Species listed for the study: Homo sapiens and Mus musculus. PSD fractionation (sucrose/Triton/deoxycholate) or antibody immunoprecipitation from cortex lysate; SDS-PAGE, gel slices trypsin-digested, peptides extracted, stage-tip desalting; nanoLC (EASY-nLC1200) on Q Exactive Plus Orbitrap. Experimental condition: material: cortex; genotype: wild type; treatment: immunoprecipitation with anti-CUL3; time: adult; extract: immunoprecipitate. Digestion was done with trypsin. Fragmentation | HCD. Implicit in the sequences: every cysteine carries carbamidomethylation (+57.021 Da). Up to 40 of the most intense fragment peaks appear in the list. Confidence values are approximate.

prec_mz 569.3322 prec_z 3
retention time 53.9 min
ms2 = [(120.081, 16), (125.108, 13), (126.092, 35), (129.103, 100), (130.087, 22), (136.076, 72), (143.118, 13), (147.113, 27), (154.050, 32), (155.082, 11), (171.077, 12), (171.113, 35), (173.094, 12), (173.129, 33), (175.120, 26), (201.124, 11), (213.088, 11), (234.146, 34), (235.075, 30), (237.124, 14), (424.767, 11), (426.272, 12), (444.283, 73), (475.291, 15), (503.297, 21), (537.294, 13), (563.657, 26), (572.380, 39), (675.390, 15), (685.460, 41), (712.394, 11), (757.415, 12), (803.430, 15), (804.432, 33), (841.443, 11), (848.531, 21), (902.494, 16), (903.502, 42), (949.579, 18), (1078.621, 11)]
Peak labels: 147.11 is y1, 234.15 is y2, 444.28 is y4, 572.38 is y5, 685.46 is y6, 848.53 is y7, 424.77 is y7(2+), 949.58 is y8, 475.29 is y8(2+), 1078.62 is y9, 171.11 is b1, 757.42 is b7, 129.10 is y1-H2O, 130.09 is y1-NH3, 426.27 is y4-H2O, 841.44 is b8-NH3, 143.12 is a1, 563.66 is prec-NH3(3+), 155.08 is internal AT-H2O, 173.09 is internal AT, 173.13 is internal IS-CO, 201.12 is internal IS, 136.08 is immonium Y
Matches:
  [Acetyl]-KLATATETYIKPISK [85%]
Calculated monoisotopic mass: 1704.9662 Da; Precursor mass error: +5.0 ppm; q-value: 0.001; Precursor neutral mass: 1704.975 Da; Stretches of unproven order: L2-T6, P12-I13